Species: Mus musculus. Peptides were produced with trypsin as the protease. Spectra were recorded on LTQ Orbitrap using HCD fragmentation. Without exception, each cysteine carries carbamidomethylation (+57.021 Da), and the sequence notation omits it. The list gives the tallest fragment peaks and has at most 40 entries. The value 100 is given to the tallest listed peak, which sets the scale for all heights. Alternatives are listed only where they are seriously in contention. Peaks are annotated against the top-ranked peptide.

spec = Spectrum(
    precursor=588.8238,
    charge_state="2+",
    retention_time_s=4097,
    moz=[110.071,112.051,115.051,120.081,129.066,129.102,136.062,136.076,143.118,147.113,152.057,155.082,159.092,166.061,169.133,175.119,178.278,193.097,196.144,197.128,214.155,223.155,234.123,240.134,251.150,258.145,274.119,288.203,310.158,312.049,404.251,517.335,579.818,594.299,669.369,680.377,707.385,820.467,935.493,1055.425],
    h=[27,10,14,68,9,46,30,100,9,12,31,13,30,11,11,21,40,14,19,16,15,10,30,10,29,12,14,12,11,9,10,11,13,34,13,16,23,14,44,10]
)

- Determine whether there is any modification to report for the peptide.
  No modifications to list.

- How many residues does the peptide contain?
  Length: 9 residues.

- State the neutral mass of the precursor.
  M = (m/z − 1.00728) × 2 = 1175.633 Da.

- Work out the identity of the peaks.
  175.119,y1
594.299,y4
707.385,y5
820.467,y6
935.493,y7
214.155,a2
579.818,precursor-H2O(2+)
136.076,imm. Y

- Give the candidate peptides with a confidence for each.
  #1 QIDLIQQYR, 99%